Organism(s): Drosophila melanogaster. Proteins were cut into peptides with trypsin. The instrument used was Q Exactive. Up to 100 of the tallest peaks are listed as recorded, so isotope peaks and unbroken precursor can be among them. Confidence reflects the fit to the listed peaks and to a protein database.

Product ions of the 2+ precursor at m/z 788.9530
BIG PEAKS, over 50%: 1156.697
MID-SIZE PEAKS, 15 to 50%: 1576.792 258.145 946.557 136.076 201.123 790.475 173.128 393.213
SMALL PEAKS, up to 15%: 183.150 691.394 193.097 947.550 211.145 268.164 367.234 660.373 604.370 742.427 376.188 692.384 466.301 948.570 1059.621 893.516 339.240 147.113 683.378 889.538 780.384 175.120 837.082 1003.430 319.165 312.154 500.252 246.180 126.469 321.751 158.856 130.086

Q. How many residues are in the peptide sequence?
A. 16 amino acid residues.

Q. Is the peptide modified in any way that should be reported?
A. No reportable modification.

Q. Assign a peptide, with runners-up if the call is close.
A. SLGYPIGVVSGTTVVK, probability 0.99

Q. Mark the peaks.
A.
  130.086 y1-NH3
  136.076 immonium Y
  147.113 y1
  173.128 a2
  183.150 internal-PI-CO
  201.123 b2
  211.145 internal-PI
  246.180 y2
  258.145 b3
  268.164 internal-PIG
  367.234 internal-PIGV
  466.301 internal-PIGVV
  500.252 b5-H2O
  604.370 y6
  660.373 y13++
  691.394 y7
  889.538 y9
  946.557 y10
  1059.621 y11
  1156.697 y12

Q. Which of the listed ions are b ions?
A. b2 and b3.

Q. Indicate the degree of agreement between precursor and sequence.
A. The error is +2.7 ppm, given a calculated m/z of 788.9509.